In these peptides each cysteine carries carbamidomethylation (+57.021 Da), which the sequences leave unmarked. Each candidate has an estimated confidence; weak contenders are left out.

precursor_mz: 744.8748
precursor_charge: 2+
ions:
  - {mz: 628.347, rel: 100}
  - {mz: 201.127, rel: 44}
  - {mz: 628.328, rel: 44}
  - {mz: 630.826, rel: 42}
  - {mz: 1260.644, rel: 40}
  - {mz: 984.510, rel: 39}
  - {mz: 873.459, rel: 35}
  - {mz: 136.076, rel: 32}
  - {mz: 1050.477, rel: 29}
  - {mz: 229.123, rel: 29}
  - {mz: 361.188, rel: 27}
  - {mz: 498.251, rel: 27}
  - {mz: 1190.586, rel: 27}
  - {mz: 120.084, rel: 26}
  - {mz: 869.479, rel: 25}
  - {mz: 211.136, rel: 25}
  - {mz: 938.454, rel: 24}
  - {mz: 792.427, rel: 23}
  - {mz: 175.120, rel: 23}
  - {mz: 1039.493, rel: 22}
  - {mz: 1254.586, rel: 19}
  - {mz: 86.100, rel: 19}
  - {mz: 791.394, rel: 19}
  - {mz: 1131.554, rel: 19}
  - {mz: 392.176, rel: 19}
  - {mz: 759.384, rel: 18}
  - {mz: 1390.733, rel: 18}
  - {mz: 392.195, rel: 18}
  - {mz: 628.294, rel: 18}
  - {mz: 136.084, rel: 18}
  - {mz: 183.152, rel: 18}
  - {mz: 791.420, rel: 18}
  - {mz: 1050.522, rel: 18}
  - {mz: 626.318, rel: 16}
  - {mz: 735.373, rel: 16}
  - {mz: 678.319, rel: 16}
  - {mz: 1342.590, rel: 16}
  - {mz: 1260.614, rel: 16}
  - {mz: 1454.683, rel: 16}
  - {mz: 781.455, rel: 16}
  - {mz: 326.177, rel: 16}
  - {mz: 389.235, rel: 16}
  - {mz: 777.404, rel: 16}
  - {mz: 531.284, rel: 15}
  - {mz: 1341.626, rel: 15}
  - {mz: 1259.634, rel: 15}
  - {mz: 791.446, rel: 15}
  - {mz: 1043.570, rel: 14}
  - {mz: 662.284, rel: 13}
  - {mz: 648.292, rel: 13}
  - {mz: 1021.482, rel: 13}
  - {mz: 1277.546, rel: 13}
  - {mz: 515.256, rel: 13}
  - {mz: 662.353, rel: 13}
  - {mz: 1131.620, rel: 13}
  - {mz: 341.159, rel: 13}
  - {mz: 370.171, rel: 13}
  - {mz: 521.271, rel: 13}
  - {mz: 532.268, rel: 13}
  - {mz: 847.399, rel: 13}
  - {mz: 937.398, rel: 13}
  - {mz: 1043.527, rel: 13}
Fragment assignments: 389.235 [y_3 +LEK], 662.353 [y_5 +CI], 937.398 [y_7 +CD], 1050.477 [y_8 +L], 1260.644 [y_10 +PI], 630.826 [y_10++], 326.177 [b_3 +LDP], 759.384 [y_6-H2O], 201.127 [a_2]
Call: LDPILCDCILEK
Confidence in the match: near certain
PTMs: only the fixed ones
Elemental formula: C64H109N15O21S2
Backbone bonds with an ion: 6 of 11
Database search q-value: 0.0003
Protein's organism: Homo sapiens
Precursor neutral mass: 1487.735 Da
Order taken from the database: L1-D2, C6-D7, C8-I9, L10-K12

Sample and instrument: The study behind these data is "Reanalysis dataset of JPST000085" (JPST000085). Source species: Homo sapiens. Sample details: strain: 585A1 induced pluripotent stem cell line; material: cells. Protease: trypsin. Instrument | TripleTOF 5600.